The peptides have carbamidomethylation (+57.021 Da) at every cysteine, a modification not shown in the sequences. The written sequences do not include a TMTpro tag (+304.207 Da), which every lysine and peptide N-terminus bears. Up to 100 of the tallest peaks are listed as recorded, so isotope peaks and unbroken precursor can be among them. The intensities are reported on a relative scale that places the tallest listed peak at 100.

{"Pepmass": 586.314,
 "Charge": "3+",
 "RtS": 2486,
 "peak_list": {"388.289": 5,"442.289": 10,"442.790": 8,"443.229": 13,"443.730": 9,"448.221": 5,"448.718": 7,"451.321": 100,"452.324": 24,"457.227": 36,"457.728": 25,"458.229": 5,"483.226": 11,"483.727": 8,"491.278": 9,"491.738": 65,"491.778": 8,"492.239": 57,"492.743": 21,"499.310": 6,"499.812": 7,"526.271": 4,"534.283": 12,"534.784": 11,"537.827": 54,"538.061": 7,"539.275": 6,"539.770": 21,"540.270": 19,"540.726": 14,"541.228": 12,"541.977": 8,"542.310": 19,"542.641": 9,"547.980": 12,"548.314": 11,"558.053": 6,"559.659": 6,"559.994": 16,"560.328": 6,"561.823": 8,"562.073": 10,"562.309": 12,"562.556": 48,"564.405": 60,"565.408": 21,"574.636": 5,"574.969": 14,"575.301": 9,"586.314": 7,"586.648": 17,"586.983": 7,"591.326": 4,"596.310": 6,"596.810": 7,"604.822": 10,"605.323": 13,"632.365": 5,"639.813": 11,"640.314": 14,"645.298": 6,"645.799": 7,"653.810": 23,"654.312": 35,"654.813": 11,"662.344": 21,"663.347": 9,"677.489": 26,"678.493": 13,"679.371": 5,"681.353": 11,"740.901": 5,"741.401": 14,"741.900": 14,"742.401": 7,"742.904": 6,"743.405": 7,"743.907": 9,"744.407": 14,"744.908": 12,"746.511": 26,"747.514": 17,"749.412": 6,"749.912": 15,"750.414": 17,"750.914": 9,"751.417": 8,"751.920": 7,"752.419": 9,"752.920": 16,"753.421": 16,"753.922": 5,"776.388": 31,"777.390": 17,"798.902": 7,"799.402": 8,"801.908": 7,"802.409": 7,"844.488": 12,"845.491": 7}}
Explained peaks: 451.321 y_1+ +K, 564.405 y_2+ +I, 677.489 y_3+ +L, 844.488 y_4+ +S(ph), 491.278 y_5++ +H, 662.344 b_3+ +NNE, 776.388 b_4+ +N, 457.227 b_5++ +H, 540.726 b_6++ +S(ph), 653.810 b_8++ +LI, 746.511 y_4-H3PO4+, 442.289 y_5-H3PO4++, 499.310 y_6-H3PO4++, 448.221 b_5-H2O++, 448.718 b_5-NH3++, 491.738 b_6-H3PO4++, 604.822 b_8-H3PO4++, 645.298 b_8-NH3++, 586.314 parent+++, 442.790 y_5-H3PO4++ isotope, 452.324 y_1+ isotope, 457.728 b_5++ isotope, 458.229 b_5++ 2nd isotope, 491.778 y_5++ isotope, 492.239 b_6-H3PO4++ isotope, 492.743 b_6-H3PO4++ 2nd isotope, 499.812 y_6-H3PO4++ isotope, 541.228 b_6++ isotope, 565.408 y_2+ isotope, 605.323 b_8-H3PO4++ isotope, 645.799 b_8-NH3++ isotope, 654.312 b_8++ isotope, 654.813 b_8++ 2nd isotope, 663.347 b_3+ isotope, 678.493 y_3+ isotope, 747.514 y_4-H3PO4+ isotope, 777.390 b_4+ isotope, 845.491 y_4+ isotope
Top hit: NNENHS(ph)LIK (confidence 0.99)
Elemental formula: C60[13C]14H124N17[15N]4O25P | Monoisotopic mass: 1755.9166 Da | Intensity explained: 53% | Bonds covered: 6 of 8 | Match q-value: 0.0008 | Organism: Plasmodium falciparum | Measured neutral mass: 1755.920 Da

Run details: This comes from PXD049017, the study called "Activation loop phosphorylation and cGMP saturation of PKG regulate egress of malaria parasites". Derived from Plasmodium falciparum 3D7. Sample details: strain: 3D7; material: schizonts; treatment: compound 2 for 2 h then washout for 15 min; extract: phosphopeptides (SMOAC TiO2 and Fe-NTA), high pH reversed-phase fraction; tmt mix: PKG-GFP control, pkg T695A and pkg T695E lines (rapamycin treated), 3 biological x 2 technical replicates; fraction: 4. Protease: trypsin. Data were collected with CID fragmentation on Orbitrap Eclipse.